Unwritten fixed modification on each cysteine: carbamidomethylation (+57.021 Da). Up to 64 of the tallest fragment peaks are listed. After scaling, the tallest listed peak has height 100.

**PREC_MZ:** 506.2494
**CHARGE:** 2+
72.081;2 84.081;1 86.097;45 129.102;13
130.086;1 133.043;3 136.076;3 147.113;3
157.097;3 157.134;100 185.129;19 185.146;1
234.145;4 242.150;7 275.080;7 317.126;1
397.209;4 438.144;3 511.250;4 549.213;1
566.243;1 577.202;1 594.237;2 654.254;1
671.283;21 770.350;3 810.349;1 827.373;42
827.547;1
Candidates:
* AIGVCNYSK (99%)
PTMs: only the fixed ones
Calculated mass: 1010.4855 Da
Precursor mass error: -1.3 ppm
Explained intensity: 97%
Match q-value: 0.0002
Species: Verticillium dahliae
Precursor neutral mass: 1010.484 Da
Order not fixed by the main ion series: A1-I2
Peaks accounted for:
72.08,imm(V)
84.08,imm(K-NH3)
86.10,imm(L/I)
129.10,y1-H2O
130.09,y1-NH3
133.04,imm(C(cam))
136.08,imm(Y)
147.11,y1
157.10,internal GV
157.13,a2
185.13,b2
234.15,y2
242.15,b3
275.08,internal CN
317.13,internal GVC
397.21,y3
438.14,internal CNY
511.25,y4
654.25,y5-NH3
671.28,y5
770.35,y6
810.35,y7-NH3
827.37,y7

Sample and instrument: The sample comes from Verticillium dahliae JR2. Sample conditions: strain: JR2; material: mycelium; medium: simulated xylem medium; time: 2 days; extract: GFP pull-down eluate. Protease used: trypsin. MS instrument: Q Exactive HF. Where isotope peaks gave a fragment's charge, it was converted to its singly charged m/z.